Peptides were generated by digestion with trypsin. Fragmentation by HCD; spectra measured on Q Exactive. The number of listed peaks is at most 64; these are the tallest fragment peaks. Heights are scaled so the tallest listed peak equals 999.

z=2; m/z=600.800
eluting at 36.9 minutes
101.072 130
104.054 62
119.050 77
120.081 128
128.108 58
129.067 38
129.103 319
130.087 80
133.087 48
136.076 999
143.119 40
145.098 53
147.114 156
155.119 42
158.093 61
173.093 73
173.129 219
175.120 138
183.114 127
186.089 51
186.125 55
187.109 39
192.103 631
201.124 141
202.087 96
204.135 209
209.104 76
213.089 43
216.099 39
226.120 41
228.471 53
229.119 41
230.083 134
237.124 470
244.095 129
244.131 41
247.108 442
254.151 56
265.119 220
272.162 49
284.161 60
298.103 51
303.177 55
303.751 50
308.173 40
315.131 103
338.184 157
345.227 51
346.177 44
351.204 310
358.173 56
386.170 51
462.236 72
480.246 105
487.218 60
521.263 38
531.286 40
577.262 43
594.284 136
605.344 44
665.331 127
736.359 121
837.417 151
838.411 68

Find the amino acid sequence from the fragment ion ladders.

The precursor is at m/z 600.800, its charge is 2+, and its neutral mass is 1199.585 Da.

y ions: C-terminus first, starting mass water plus a proton (19.018):
y1 147.114: +128.096 = K
y2 204.135: +57.021 = G
y3 351.204: +147.069 = F
y4 480.246: +129.042 = E
y5 594.284: +114.038 = N
y6 665.331: +71.047 = A
y7 736.359: +71.028 = A
y8 837.417: +101.058 = T
From: last y ion; to: whole peptide (MH+); difference: 363.18 = residues not identified by this step

So far the sequence reads (363.18 Da)TAANEFGK, with masses in place of the unread parts.

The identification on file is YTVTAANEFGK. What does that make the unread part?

YTV weighs 363.179, for the gap of 363.18.
The whole peptide comes to 1199.582 Da, against 1199.585 measured.

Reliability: high
Ion assignments: 120.081 is F immonium, 129.103 is y1-18, 130.087 is y1-17, 136.076 is Y immonium, 145.098 is int(TA-28), 147.114 is y1, 158.093 is int(AN-28), 173.093 is int(TA), 173.129 is int(TV-28), 183.114 is int(TV-18), 186.089 is int(AN), 186.125 is y2-18, 187.109 is y2-17, 201.124 is int(TV), 204.135 is y2, 216.099 is int(NE-28), 226.120 is int(TAA-18), 237.124 is a2, 244.095 is int(NE), 244.131 is int(TAA), 247.108 is b2-18, 254.151 is int(VTA-18), 265.119 is b2, 272.162 is int(VTA), 315.131 is int(ANE), 346.177 is b3-18, 351.204 is y3, 358.173 is int(TAAN), 386.170 is int(AANE), 462.236 is y4-18, 480.246 is y4, 577.262 is y5-17, 594.284 is y5, 665.331 is y6, 736.359 is y7, 837.417 is y8